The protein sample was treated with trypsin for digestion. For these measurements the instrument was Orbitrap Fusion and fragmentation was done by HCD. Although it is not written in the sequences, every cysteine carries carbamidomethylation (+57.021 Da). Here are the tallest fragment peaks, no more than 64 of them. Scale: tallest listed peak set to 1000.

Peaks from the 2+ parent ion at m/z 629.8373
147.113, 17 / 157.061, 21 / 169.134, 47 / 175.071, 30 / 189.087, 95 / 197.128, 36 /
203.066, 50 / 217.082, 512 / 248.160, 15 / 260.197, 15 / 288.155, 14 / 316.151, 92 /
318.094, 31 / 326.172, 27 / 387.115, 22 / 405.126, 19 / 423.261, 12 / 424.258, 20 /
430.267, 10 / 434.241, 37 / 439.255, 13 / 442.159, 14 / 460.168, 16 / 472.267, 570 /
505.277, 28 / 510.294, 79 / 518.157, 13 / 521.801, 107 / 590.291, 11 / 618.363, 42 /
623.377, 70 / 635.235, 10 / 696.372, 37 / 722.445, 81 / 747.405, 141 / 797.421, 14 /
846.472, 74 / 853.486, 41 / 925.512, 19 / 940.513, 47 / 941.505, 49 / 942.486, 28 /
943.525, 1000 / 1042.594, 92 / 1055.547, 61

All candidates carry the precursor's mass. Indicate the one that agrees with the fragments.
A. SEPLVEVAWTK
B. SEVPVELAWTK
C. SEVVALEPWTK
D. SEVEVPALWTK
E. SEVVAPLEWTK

The answer is SEVPVELAWTK, option B.

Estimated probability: 0.99
Matched peaks: y1 = 147.11, VP-CO internal = 169.13, a2 = 189.09, VP internal = 197.13, b2 = 217.08, y2 = 248.16, a3 = 288.16, b3 = 316.15, EVP internal = 326.17, y3 = 434.24, PVEL internal = 439.26, y8++ = 472.27, y4 = 505.28, y9++ = 521.80, y5 = 618.36, PVELAW internal = 696.37, y6 = 747.41, y7 = 846.47, y8-H2O = 925.51, y8 = 943.53, y9 = 1042.59
Likely also present: SDDSMVISYLK [z=2] - b2 = 203.07, y2 = 260.20, b3 = 318.09, b4 = 405.13, y3 = 423.26, y4 = 510.29, y5 = 623.38, b6 = 635.24, y6 = 722.45, y7 = 853.49, y8 = 940.51, y9 = 1055.55